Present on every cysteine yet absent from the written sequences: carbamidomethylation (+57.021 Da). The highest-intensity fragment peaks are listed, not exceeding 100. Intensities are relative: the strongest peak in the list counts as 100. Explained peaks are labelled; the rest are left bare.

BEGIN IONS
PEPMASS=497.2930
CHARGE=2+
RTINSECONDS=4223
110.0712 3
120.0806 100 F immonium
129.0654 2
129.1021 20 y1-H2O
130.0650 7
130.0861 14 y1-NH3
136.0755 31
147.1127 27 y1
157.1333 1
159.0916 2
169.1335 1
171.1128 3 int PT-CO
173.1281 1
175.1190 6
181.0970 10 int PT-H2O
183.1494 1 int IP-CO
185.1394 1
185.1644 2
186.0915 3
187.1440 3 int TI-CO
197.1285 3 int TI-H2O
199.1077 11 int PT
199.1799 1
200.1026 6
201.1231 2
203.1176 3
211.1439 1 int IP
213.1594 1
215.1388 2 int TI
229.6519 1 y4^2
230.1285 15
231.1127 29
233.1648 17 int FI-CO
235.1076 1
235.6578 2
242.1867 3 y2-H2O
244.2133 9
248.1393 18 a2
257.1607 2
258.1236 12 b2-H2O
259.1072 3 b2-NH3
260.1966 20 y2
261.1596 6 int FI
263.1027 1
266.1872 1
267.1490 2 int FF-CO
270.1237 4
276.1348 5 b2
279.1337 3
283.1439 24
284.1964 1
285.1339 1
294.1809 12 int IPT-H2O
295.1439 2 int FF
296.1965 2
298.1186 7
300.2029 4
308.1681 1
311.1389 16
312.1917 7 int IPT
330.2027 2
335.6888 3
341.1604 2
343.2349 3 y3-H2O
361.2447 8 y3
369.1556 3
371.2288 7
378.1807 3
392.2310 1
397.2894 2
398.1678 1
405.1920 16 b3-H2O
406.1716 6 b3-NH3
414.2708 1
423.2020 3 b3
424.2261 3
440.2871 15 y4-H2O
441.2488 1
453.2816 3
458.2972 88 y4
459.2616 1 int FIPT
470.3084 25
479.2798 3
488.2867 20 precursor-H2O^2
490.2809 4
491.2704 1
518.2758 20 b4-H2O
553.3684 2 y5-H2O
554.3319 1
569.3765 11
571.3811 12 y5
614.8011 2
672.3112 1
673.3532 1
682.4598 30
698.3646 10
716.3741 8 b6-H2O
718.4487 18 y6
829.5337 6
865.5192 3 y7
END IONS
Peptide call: QFFIPTIK
P(correct): 0.99
Could also be: n/a
Monoisotopic mass: 992.5695 Da
Precursor error: +2.0 ppm
Backbone bonds with an ion: 7 of 7
Protein match: AP5B1 C-terminal domain-containing protein (EHI_023480, C4LUQ7)
Organism: Entamoeba histolytica
Likely also present: YFLVPVVR (2+, m/z 496.80): 175.1190: y1 | 311.1389: b2 | 424.2261: b3 | 470.3084: y4 | 569.3765: y5 | 682.4598: y6 | 829.5337: y7

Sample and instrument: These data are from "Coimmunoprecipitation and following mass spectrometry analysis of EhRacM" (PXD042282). The material is from Entamoeba histolytica HM-1:IMSS. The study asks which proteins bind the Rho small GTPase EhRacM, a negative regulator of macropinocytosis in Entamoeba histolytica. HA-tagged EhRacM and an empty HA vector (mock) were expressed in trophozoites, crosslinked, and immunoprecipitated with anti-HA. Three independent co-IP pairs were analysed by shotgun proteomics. The sample: strain: HM-1:IMSS; material: trophozoites; genotype: empty vector (pEhEx-HA mock); treatment: DSP crosslinking; medium: BIS medium; extract: anti-HA co-immunoprecipitation eluate. The protease here was trypsin. The instrument in this experiment was Orbitrap Fusion Lumos.